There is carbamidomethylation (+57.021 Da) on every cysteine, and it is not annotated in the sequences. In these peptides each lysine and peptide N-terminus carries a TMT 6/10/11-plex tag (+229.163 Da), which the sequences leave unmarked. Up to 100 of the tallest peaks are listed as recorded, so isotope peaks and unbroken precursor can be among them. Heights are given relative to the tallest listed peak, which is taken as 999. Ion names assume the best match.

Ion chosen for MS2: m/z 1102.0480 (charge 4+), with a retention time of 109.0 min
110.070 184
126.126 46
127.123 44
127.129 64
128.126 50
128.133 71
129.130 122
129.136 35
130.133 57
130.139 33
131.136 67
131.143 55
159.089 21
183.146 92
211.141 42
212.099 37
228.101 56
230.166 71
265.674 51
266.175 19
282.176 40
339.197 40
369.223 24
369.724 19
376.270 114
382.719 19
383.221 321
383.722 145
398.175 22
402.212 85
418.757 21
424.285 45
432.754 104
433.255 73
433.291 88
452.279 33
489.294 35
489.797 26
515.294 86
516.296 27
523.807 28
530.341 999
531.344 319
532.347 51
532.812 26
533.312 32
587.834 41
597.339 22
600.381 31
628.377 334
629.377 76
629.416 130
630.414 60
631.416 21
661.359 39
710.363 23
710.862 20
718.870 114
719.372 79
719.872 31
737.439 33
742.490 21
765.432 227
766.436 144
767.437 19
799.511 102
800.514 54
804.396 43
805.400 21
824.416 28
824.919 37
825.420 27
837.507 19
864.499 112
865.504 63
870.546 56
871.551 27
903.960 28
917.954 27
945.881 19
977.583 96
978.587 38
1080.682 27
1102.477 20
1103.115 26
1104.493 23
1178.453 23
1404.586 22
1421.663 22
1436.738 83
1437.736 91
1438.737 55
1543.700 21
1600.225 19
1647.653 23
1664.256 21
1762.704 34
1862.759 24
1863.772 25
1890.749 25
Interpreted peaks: H immonium at 110.070, reporter at 126.126, reporter at 127.123, reporter at 127.129, reporter at 128.126, reporter at 128.133, reporter at 129.130, reporter at 129.136, reporter at 130.133, reporter at 130.139, reporter at 131.136, reporter at 131.143, W immonium at 159.089, int PL-CO at 183.146, int PL at 211.141, int PN at 212.099, tag ion at 230.166, y3^2+ at 265.674, y3^2+ isotope at 266.175, int PLA at 282.176, int QPL at 339.197, y1 at 376.270, b5^2+ at 383.221, b5^2+ isotope at 383.722, int PNW at 398.175, b2 at 402.212, b6^2+ at 432.754, b6^2+ isotope at 433.255, y2 at 433.291, int PLAGL at 452.279, b7^2+ at 489.294, b7^2+ isotope at 489.797, b3 at 515.294, b3 isotope at 516.296, b8-H2O^2+ at 523.807, y3 at 530.341, y3 isotope at 531.344, y3 2nd isotope at 532.347, b8^2+ at 532.812, b8^2+ isotope at 533.312, b9-H2O^2+ at 587.834, a4 at 600.381, b4 at 628.377, b4 isotope at 629.377, b10^2+ at 661.359, b11-NH3^2+ at 710.363, b11-NH3^2+ isotope at 710.862, b11^2+ at 718.870, b11^2+ isotope at 719.372, b11^2+ 2nd isotope at 719.872, a5 at 737.439, y5 at 742.490, b5 at 765.432, b5 isotope at 766.436, b5 2nd isotope at 767.437, y6 at 799.511, y6 isotope at 800.514, b13^2+ at 824.416, b13^2+ isotope at 824.919, b13^2+ 2nd isotope at 825.420, b6 at 864.499, b6 isotope at 865.504, y7 at 870.546, y7 isotope at 871.551, b7 at 977.583, b7 isotope at 978.587, y9 at 1080.682, b11 at 1436.738, b11 isotope at 1437.736, b11 2nd isotope at 1438.737
Likeliest peptide: GDILHVISQEDPNWWQAYREGDEDNQPLAGLVPGK
Match probability: 99%
Lower-ranked matches: none
PTMs: only the fixed ones
Chemical formula: C191[13C]8H300N50[15N]2O61
Monoisotopic mass: 4404.2181 Da
Matched intensity: 87%
Backbone bonds with an ion: 17 of 34
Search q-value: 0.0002
Species: Mus musculus

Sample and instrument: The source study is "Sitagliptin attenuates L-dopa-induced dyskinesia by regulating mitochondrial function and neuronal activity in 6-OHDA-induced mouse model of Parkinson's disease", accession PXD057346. Sample organism: Mus musculus. Recorded for this sample: run type: fraction series; material: striatum; mixed conditions: vehicle + L-dopa and sitagliptin + L-dopa; fraction: fraction 05. Digestion of the proteins employed trypsin. Fragmentation by HCD; spectra measured on Orbitrap Exploris 240.